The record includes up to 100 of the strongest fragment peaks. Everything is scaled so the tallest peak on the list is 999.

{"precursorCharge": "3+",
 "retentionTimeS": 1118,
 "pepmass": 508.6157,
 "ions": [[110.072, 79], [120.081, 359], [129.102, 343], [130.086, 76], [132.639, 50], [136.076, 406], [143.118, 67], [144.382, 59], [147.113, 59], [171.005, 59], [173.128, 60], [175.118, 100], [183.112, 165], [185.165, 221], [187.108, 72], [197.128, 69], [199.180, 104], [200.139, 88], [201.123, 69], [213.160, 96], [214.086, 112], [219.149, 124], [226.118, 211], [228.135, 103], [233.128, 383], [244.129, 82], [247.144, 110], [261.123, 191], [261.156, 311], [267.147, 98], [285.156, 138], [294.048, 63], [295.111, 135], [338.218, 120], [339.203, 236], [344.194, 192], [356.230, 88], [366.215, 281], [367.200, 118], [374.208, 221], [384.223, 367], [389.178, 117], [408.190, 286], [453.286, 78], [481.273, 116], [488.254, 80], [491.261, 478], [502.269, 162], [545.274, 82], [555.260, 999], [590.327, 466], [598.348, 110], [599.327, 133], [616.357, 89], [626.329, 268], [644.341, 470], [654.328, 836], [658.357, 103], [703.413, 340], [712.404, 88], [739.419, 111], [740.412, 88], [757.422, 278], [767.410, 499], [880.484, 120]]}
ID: QVGVPYIIVFM(+15.99)NK - very strong, 99%
Mods: oxidation on M11
Molecular formula: C72H114N16O18S
Calculated monoisotopic mass: 1522.8218 Da
Mass error: +2.3 ppm
Bond coverage: 11 of 12
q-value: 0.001
Neutral mass: 1522.825 Da
Stretches of unproven order: Q1-V2
Peak labels: 555.260 -> y4 | 654.328 -> y5 | 767.410 -> y6 | 491.261 -> y4-CH4SO | 644.341 -> b6 | 590.327 -> y5-CH4SO | 136.076 -> imm(Y) | 233.128 -> internal PY-CO | 384.223 -> b4 | 120.081 -> imm(F) | 129.102 -> y1-H2O | 703.413 -> y6-CH4SO | 261.156 -> y2 | 408.190 -> y3 | 366.215 -> b4-H2O | 757.422 -> b7 | 626.329 -> b6-H2O | 374.208 -> internal PYI | 185.165 -> internal IV-CO | 344.194 -> y3-CH4SO | 261.123 -> internal PY | 285.156 -> b3 | 295.111 -> internal FM(+15.99) | 219.149 -> internal VF-CO | 367.200 -> b4-NH3 | 481.273 -> b5 | 739.419 -> b7-H2O | 247.144 -> internal VF | 228.135 -> b2 | 267.147 -> b3-H2O | 213.160 -> internal IV | 356.230 -> a4 | 200.139 -> a2 | 244.129 -> y2-NH3 | 130.086 -> y1-NH3 | 197.128 -> internal VP | 147.113 -> y1

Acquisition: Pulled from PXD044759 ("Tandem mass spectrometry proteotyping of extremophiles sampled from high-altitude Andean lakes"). Sample details: organism: unclassified Chromatiaceae bacterium; strain: isolate SS13; material: cells. Peptides were produced with trypsin as the protease. Analysis was carried out on Q Exactive HF.